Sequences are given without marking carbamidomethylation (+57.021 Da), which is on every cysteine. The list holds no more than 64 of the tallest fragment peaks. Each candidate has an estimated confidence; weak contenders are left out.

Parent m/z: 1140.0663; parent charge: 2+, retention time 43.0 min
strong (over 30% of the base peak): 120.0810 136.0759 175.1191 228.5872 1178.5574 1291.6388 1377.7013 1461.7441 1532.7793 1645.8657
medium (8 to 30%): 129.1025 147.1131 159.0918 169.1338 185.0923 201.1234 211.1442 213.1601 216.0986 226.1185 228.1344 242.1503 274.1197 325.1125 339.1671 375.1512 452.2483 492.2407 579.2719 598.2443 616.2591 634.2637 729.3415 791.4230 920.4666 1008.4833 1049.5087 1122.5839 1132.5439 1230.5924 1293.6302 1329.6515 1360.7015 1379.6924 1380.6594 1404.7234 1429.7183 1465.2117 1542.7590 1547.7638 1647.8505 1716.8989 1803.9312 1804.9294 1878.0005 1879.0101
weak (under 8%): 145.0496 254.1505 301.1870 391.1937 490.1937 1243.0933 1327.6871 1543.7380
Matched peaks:
175.1191 y1
391.1937 y3
492.2407 y4
579.2719 y5
791.4230 y7
920.4666 y8
1049.5087 y9
1178.5574 y10
1291.6388 y11
1404.7234 y12
1461.7441 y13
1532.7793 y14
1645.8657 y15
1716.8989 y16
1803.9312 y17
375.1512 b4
634.2637 b7
616.2591 b7-H2O
729.3415 b8-H2O
201.1234 int. LS
213.1601 int. VL
242.1503 int. LAG
1804.9294 y17 M+1
Sequence: SSEATSALAGLLEEEVLSTTDR
Certainty: 99%
Modifications: none
Elemental formula: C94H159N25O40
Intensity explained: 49%
Protein's organism: Homo sapiens
Order taken from the database: S1-A4, V16-L17, T20-D21

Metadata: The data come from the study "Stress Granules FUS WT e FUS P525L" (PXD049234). Sample: Homo sapiens. Experimental condition: material: stress granule immunoprecipitate; genotype: FUS P525L; treatment: anti-GFP pull-down (GFP-G3BP1); stress: sodium arsenite 0.5 mM. Digest: trypsin. Instrument: Orbitrap Exploris 480; fragmentation: HCD.